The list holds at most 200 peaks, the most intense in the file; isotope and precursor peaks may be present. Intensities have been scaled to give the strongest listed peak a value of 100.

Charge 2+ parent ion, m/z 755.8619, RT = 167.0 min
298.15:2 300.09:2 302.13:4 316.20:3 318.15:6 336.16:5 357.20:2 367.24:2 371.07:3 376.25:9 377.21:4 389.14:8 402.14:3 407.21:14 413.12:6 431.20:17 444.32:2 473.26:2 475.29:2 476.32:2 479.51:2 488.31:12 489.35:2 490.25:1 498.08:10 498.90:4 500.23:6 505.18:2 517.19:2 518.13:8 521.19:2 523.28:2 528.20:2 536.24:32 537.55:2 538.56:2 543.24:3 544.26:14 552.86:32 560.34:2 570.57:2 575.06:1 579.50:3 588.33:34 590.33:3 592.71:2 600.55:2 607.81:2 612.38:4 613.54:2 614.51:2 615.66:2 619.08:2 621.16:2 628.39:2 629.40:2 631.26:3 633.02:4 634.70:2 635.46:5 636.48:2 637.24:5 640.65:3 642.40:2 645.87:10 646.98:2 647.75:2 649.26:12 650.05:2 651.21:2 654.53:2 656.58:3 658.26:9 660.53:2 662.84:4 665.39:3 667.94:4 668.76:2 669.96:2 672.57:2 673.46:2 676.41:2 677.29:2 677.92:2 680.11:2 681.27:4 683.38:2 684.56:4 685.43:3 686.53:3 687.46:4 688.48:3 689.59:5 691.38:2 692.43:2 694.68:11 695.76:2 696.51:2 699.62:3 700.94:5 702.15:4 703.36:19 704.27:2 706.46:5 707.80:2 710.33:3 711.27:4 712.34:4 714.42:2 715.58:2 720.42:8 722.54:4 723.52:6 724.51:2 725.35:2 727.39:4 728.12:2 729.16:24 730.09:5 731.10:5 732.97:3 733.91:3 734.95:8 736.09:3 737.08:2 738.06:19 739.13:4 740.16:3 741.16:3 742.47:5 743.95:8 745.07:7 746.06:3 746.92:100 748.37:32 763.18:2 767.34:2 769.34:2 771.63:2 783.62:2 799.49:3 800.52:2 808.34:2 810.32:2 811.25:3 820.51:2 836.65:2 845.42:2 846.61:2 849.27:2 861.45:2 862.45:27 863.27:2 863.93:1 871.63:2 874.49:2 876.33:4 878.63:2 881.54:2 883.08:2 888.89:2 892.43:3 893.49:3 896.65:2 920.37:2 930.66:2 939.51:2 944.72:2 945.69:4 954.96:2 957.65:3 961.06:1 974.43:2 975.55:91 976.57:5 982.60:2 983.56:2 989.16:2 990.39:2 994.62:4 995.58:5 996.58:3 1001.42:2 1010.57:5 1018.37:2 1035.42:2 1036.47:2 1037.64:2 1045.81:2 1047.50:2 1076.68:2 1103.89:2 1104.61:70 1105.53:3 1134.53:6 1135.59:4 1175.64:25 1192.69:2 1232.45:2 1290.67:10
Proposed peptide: [TMT6plex]-FGSNINLEADDS (confidence 99%)
Elemental formula: C61[13C]4H100N15[15N]O25 | Theoretical neutral mass: 1509.7150 Da | Precursor mass error: -3.8 ppm | Explained intensity: 41% | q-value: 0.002
Fragment ions: 746.92 [prec-H2O++] | 975.55 [b7] | 1104.61 [b8] | 748.37 [b5] | 536.24 [y5] | 862.45 [b6] | 1175.64 [b9] | 407.21 [y4] | 649.26 [y6] | 1290.67 [b10] | 389.14 [y4-H2O] | 720.42 [a5] | 318.15 [y3-H2O] | 1134.53 [y11] | 976.57 [b7 M+1] | 336.16 [y3] | 1135.59 [y11 M+1] | 1105.53 [b8 M+1] | 631.26 [y6-H2O] | 845.42 [b6-NH3] | 863.27 [b6 M+1]

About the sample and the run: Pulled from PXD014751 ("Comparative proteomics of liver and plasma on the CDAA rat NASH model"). Source organism: Rattus norvegicus. Conditions of this sample: strain: Han Wistar (RjHan:WI); time: 12 weeks on diet; diet: CDAA and CSAA animals mixed in one TMT plex. Protease used: trypsin. These are CID spectra acquired on Orbitrap Fusion Lumos. Fragment masses are of low resolution, good to about 0.5 m/z.